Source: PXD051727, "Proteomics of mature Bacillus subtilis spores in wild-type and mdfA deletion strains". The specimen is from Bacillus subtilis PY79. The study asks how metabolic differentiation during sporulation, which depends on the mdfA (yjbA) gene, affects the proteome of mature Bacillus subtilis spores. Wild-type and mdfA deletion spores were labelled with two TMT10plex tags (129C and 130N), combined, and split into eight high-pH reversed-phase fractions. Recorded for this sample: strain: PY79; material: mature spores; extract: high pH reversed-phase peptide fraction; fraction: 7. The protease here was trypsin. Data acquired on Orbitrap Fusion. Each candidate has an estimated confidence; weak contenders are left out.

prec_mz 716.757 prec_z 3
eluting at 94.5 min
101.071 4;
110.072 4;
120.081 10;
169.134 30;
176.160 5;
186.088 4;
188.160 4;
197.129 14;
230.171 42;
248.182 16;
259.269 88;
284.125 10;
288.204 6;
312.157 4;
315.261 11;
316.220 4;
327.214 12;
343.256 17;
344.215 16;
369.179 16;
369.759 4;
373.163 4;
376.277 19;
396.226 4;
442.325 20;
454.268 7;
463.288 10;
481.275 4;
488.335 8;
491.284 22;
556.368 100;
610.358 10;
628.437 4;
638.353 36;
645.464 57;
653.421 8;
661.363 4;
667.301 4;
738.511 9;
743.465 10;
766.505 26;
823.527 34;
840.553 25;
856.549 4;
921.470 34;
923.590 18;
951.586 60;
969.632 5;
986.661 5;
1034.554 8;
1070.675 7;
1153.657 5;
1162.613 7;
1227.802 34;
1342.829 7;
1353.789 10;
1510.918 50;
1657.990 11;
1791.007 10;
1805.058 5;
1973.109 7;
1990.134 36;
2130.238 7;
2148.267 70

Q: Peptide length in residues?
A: Residues: 14.

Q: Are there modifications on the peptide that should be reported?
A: Yes, this peptide carries a TMT 6/10/11-plex tag on the N-terminus and a TMT 6/10/11-plex tag on K14.

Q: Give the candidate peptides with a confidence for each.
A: {"(tmt)-NFFPADLQLIDLRK(tmt)": "secure"}

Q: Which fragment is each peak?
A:
101.07 imm Q
120.08 imm F
230.17 tag ion
284.13 internal PAD
316.22 a1
344.22 b1
376.28 y1
463.29 a2
491.28 b2
610.36 a3
628.44 y3-NH3
638.35 b3
645.46 y3
743.47 y4-NH3
856.55 y5-NH3
921.47 b6
969.63 y6-NH3
986.66 y6
1034.55 b7
1162.61 b8
1227.80 y8
1342.83 y9
1510.92 y11
1657.99 y12
1805.06 y13
2148.27 precursor

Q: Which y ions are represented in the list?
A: y1, y3, y6, y8, y9, y11, y12 and y13.

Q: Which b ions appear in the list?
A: b1, b2, b3, b6, b7 and b8.